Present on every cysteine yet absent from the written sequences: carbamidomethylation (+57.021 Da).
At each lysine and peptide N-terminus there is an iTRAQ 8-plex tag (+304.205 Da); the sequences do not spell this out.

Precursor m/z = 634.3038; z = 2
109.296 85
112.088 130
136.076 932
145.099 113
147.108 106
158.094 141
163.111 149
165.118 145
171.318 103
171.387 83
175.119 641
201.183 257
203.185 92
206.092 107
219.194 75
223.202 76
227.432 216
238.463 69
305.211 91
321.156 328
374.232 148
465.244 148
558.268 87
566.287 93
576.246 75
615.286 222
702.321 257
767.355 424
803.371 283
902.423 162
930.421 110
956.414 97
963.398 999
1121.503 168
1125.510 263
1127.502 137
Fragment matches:
| m/z | ion |
|---|---|
| 175.119 | y(1) +R |
| 558.268 | y(4) +GYY |
| 615.286 | y(5) +G |
| 702.321 | y(6) +S |
| 803.371 | y(7) +T |
| 465.244 | b(1) +C |
| 566.287 | b(2) +T |
| 767.355 | b(5) +SGG |
| 930.421 | b(6) +Y |
| 158.094 | y(1)-NH3 |
| 321.156 | y(2)-NH3 |
| 112.088 | immonium R-NH3 |
| 136.076 | immonium Y |
| 305.211 | intact tag |
Possible sequences:
1. CTSGGYYR (prob. 99%)
PTMs: only the fixed ones | Molecular formula: C47[13C]7H82N15[15N]O17S | From protein: Methylthioribulose-1-phosphate dehydratase (APIP, A0A452G4N6) | Protein positions: 147-154 | Precursor neutral mass: 1266.593 Da

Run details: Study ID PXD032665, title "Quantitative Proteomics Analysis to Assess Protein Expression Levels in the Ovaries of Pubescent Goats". Species: Capra hircus. For digestion, trypsin was used. Data acquired on Q Exactive HF.